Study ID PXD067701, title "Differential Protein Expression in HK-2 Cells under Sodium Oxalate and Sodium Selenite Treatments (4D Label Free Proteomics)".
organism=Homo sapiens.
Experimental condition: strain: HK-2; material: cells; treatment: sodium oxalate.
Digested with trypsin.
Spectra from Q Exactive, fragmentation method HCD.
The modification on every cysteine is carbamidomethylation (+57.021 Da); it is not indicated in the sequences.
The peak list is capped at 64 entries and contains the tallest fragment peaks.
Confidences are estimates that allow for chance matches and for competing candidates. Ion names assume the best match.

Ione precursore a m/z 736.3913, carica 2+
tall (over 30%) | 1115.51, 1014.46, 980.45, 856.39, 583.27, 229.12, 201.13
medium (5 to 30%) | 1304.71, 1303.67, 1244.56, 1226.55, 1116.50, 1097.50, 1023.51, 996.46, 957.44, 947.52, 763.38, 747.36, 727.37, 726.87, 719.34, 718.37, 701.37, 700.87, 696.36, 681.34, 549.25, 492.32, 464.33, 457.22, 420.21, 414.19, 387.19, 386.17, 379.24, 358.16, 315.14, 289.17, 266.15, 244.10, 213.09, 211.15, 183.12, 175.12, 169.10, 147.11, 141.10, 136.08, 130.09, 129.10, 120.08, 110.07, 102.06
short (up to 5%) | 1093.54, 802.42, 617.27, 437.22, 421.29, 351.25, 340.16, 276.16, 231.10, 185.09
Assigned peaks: 175.12 = y1; 681.34 = y6; 980.45 = y9; 1093.54 = y10; 1303.67 = y12; 700.87 = y13^2; 169.10 = b2; 266.15 = b3; 379.24 = b4; 492.32 = b5; 141.10 = a2; 464.33 = a5; 136.08 = imm. Y
Proposed sequence: APPLLPSDTGQGYR [very strong, 99%]
Modifications: none
Formula: C65H102N18O21
Theoretical neutral mass: 1470.7467 Da
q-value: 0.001
Observed mass: 1470.768 Da
Residues the ladder does not order: P6-D8, T9-Y13